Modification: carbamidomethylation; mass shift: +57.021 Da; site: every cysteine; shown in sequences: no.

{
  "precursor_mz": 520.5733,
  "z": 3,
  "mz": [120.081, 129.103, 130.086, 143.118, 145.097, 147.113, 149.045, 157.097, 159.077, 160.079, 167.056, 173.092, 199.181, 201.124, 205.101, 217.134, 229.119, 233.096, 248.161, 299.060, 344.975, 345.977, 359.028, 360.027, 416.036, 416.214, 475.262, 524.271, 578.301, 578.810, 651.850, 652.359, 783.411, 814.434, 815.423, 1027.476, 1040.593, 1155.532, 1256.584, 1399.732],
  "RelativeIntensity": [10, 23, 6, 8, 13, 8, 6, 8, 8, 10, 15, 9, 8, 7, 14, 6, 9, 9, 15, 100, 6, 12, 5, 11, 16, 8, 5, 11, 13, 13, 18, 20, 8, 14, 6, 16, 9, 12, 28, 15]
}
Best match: ATMTGADEMKFETK
Match confidence: 99%
Modifications: none | Formula: C65H106N16O24S2 | Monoisotopic mass: 1558.7007 Da | Precursor error: -1.7 ppm | Bonds covered: 9 of 13 | Protein match: Rab GDP dissociation inhibitor (BJF96_g142, A0A2J8CHB7) | Measured neutral mass: 1558.698 Da | Residues whose order the peaks leave open: A1-T2, G5-A6, D7-E8, F11-E12
Marked peaks: 1256.584: y11, 129.103: y1-H2O, 652.359: y5, 1027.476: y8, 248.161: y2, 145.097: a2, 1155.532: y10, 524.271: y4, 120.081: imm F, 173.092: b2, 147.113: y1, 783.411: y6, 130.086: y1-NH3

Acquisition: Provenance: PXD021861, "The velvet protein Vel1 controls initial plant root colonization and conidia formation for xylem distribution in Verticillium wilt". Organism(s): Verticillium dahliae JR2. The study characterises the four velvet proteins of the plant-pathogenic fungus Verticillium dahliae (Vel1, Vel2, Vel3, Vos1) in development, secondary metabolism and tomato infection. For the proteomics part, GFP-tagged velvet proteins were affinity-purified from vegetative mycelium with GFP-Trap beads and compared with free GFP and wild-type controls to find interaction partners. Recorded for this sample: strain: JR2; material: mycelium; medium: potato dextrose medium; time: 72 h growth; extract: GFP-Trap affinity pull-down. Digestion enzyme: trypsin. The experiment used Q Exactive HF as its mass spectrometer. Fragments with a clear isotope pattern were recalculated as singly charged ions.